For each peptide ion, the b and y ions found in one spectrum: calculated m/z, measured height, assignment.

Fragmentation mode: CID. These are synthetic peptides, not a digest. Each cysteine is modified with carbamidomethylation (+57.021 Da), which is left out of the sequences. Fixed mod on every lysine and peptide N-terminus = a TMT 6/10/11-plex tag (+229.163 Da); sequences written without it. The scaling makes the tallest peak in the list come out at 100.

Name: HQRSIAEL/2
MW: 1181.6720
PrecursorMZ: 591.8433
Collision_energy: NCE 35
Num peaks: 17
332.182 1 y3
367.229 12 b1
369.714 13 b4²⁺
408.732 14 y7²⁺
426.256 19 b5²⁺
445.266 1 y4
461.775 44 b6²⁺
495.288 7 b2
526.296 100 b7²⁺
532.298 2 y5
651.389 3 b3
688.399 6 y6
738.421 2 b4
816.457 16 y7
851.505 4 b5
922.542 6 b6
1051.585 2 b7

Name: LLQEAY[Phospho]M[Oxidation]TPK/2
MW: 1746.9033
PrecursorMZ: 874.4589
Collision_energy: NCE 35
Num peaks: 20
343.254 30 b1
376.276 22 y1
456.338 40 b2
473.328 100 y2
574.376 13 y3
582.764 2 y7²⁺
584.397 46 b3
703.335 7 y9²⁺
713.440 62 b4
721.412 10 y4
784.477 37 b5
964.441 15 y5
1027.506 27 b6
1035.478 34 y6
1164.521 2 y7
1174.542 13 b7
1275.589 46 b8
1292.579 3 y8
1372.642 3 b9
1405.664 22 y9

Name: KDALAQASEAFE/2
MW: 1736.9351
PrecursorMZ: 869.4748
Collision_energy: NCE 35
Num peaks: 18
543.340 14 b6²⁺
578.858 15 b7²⁺
587.428 2 b1
622.374 12 b8²⁺
686.895 52 b9²⁺
702.455 15 b2
722.414 100 b10²⁺
773.492 4 b3
795.948 41 b11²⁺
852.373 1 y8
886.576 5 b4
957.613 6 b5
1036.495 1 y10
1085.672 6 b6
1156.709 5 b7
1243.741 1 b8
1372.784 1 b9
1443.821 1 b10

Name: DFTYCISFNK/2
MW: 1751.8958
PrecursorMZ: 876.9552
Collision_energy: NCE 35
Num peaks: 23
345.197 29 b1
376.276 100 y1
419.255 7 y5²⁺
490.319 29 y2
492.266 18 b2
499.271 7 y6²⁺
580.802 3 y7²⁺
593.313 22 b3
631.326 8 y8²⁺
637.387 24 y3
704.860 24 y9²⁺
724.419 42 y4
756.377 42 b4
837.503 83 y5
916.407 39 b5
997.534 22 y6
1029.491 29 b6
1116.523 7 b7
1160.597 29 y7
1261.645 18 y8
1263.592 2 b8
1377.635 28 b9
1408.713 31 y9

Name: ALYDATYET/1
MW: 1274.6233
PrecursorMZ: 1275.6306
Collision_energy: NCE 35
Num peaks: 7
414.291 7 b2
577.355 11 b3
692.382 75 b4
763.419 26 b5
864.466 41 b6
1027.530 32 b7
1156.572 100 b8

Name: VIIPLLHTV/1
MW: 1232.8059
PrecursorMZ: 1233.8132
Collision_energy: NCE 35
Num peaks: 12
356.193 1 y3
442.323 28 b2
469.277 1 y4
555.407 85 b3
652.460 6 b4
679.414 47 y6
765.544 52 b5
792.498 12 y7
878.628 100 b6
905.582 12 y8
1015.687 68 b7
1116.734 44 b8

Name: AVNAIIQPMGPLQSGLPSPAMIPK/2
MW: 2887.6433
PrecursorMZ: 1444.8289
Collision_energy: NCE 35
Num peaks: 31
473.328 64 y2
514.319 19 b3
585.356 20 b4
586.413 21 y3
698.440 58 b5
717.453 6 y4
788.490 3 y5
811.524 64 b6
885.543 31 y6
927.015 2 y16²⁺
939.582 99 b7
972.575 7 y7
975.541 16 y17²⁺
1036.635 3 b8
1039.571 2 y18²⁺
1069.628 60 y8
1167.676 20 b9
1182.712 5 y9
1188.173 2 y21²⁺
1224.697 10 b10
1239.733 20 y10
1245.195 6 y22²⁺
1326.765 16 y11
1562.893 17 b13
1649.925 8 b14
1664.961 10 y14
1721.982 17 y15
1820.030 40 b16
1853.023 2 y16
1917.083 2 b17
1950.075 100 y17

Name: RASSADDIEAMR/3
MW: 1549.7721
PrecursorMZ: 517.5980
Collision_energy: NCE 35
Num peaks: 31
175.119 13 y1
193.639 2 b1²⁺
229.158 3 b2²⁺
253.623 4 y4²⁺
272.674 2 b3²⁺
306.159 2 y2
316.190 3 b4²⁺
351.708 2 b5²⁺
367.679 1 y6²⁺
377.197 20 y3
386.271 2 b1
409.222 53 b6²⁺
425.192 2 y7²⁺
457.308 6 b2
460.711 5 y8²⁺
466.735 100 b7²⁺
504.227 14 y9²⁺
506.239 40 y4
523.277 3 b8²⁺
544.340 4 b3
547.743 3 y10²⁺
583.261 2 y11²⁺
587.799 43 b9²⁺
619.323 38 y5
623.317 32 b10²⁺
631.372 6 b4
688.838 23 b11²⁺
702.410 2 b5
734.350 21 y6
849.377 3 y7
920.414 2 y8

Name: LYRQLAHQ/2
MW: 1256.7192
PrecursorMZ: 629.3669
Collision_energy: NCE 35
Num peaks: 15
284.135 3 y2
343.254 3 b1
355.172 2 y3
452.284 5 b5²⁺
487.803 8 b6²⁺
506.318 5 b2
556.332 100 b7²⁺
596.315 5 y5
662.419 2 b3
752.416 2 y6
790.477 2 b4
903.561 5 b5
915.480 6 y7
974.598 14 b6
1111.657 6 b7

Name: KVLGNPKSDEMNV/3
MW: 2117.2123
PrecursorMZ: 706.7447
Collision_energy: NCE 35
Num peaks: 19
294.218 22 b1²⁺
343.752 22 b2²⁺
400.294 44 b3²⁺
428.805 22 b4²⁺
485.826 100 b5²⁺
574.795 11 y8²⁺
587.428 22 b1
660.327 11 y10²⁺
686.497 22 b2
712.981 11 b7²⁺
756.497 22 b8²⁺
799.581 22 b3
814.011 67 b9²⁺
878.532 100 b10²⁺
944.052 78 b11²⁺
970.645 44 b5
1001.074 33 b12²⁺
1148.582 22 y8
1319.646 11 y10

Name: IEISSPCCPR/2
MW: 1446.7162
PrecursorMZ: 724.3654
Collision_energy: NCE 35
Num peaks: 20
272.172 9 y2
343.254 41 b1
345.147 2 y5²⁺
432.202 7 y3
472.297 100 b2
488.721 2 y8²⁺
553.242 1 y9²⁺
585.381 43 b3
592.233 4 y4
672.413 47 b4
689.286 51 y5
759.445 55 b5
776.318 32 y6
856.498 2 b6
863.350 83 y7
976.434 87 y8
1016.528 19 b7
1105.476 98 y9
1176.559 26 b8
1273.612 6 b9